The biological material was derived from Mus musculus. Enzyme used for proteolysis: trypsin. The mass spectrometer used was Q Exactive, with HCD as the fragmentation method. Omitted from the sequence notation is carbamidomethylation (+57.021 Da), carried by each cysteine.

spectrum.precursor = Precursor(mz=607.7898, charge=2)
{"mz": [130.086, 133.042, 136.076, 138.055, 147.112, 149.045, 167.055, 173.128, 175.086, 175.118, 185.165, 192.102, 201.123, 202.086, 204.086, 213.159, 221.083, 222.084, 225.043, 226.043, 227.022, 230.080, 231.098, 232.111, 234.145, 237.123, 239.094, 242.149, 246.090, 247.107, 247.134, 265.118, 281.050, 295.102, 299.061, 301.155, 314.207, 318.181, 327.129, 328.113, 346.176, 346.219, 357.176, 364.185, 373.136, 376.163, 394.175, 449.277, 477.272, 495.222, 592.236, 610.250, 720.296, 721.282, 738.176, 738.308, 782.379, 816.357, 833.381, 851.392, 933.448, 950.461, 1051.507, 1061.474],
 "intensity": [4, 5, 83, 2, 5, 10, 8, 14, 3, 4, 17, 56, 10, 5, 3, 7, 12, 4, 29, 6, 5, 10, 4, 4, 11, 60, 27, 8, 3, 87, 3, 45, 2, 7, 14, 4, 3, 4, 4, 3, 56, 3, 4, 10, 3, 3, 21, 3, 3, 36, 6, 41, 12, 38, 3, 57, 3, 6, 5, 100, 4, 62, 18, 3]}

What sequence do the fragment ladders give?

The precursor sits at m/z 607.7898 with charge 2+, so the neutral mass is 1213.565 Da.

y series, reading in from the C-terminus, initial value water plus a proton (19.018):
y1 147.112: +128.094 = K
y2 234.145: +87.033 = S
y3 394.175: +160.030 = C(+57.02)
y4 495.222: +101.047 = T
y5 610.250: +115.028 = D
y6 738.308: +128.058 = Q
y7 851.392: +113.084 = L/I
y8 950.461: +99.069 = V
y9 1051.507: +101.046 = T
Delta mass, final y ion to intact peptide (MH+): 163.07 = Y

b ions in order from the N-terminus, measured from a proton (1.007):
b2 265.118: +264.111 = a mass that would fit T + Y
b3 364.185: +99.067 = V
b4 477.272: +113.087 = L/I

The assignment is YTVLQDTCSK, and calculation gives its mass as 1213.565 Da. The mass differences alone cannot distinguish L from I.

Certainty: 0.99
Interpreted peaks:
y1	147.112
y2	234.145
y3	394.175
y4	495.222
y5	610.250
y6	738.308
y7	851.392
y8	950.461
y9	1051.507
b2	265.118
b3	364.185
b4	477.272
y1-NH3	130.086
y3-H2O	376.163
y5-H2O	592.236
y6-H2O	720.296
y6-NH3	721.282
y7-H2O	833.381
b2-H2O	247.107
b3-H2O	346.176
a2	237.123
a4	449.277
internal TV-CO	173.128
internal VL-CO	185.165
internal TV	201.123
internal VL	213.159
internal LQ	242.149
internal TVL	314.207
internal LQD	357.176
C(cam) immonium	133.042
Y immonium	136.076